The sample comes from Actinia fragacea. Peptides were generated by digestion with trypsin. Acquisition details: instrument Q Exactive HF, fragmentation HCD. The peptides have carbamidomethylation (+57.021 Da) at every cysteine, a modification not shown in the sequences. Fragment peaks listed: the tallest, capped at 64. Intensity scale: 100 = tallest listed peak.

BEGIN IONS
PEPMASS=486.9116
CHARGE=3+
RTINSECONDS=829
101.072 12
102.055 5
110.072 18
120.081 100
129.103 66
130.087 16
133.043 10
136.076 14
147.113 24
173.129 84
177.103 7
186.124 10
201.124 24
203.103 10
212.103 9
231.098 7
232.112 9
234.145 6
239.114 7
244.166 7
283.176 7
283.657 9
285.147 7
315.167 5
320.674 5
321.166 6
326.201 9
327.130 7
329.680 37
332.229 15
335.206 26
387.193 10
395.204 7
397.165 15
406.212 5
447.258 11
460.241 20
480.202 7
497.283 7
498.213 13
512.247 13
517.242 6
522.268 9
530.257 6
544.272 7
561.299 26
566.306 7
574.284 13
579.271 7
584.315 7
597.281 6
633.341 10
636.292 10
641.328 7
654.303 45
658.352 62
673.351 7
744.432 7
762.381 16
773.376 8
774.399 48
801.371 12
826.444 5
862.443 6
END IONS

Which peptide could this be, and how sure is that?
CVHTVGFPNDGKK (99%)

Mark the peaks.
y1 147.11
y3 332.23
y4 447.26
y5 561.30
y6 658.35
y6++ 329.68
y8 862.44
b3 397.17
b4 498.21
b5 597.28
b6 654.30
b7 801.37
y1-H2O 129.10
y1-NH3 130.09
y5-NH3 544.27
y6-NH3 641.33
y6-H2O++ 320.67
y6-NH3++ 321.17
b4-H2O 480.20
b5-H2O 579.27
b6-H2O 636.29
a1 133.04
a2 232.11
a7 773.38
TV-CO internal 173.13
GK internal 186.12
TV internal 201.12
PN internal 212.10
HT internal 239.11
PND internal 327.13
HTVG internal 395.20
PNDGK internal 512.25
Imm-H 110.07
Imm-F 120.08

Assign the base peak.
For m/z 120.081, the assignment is Imm-F: the immonium ion of phenylalanine.

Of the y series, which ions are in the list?
y1, y3, y4, y5, y6 and y8.

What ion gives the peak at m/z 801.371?
At m/z 801.371 the ion is b7, which denotes the first 7 residues (CVHTVGF), charge 1+.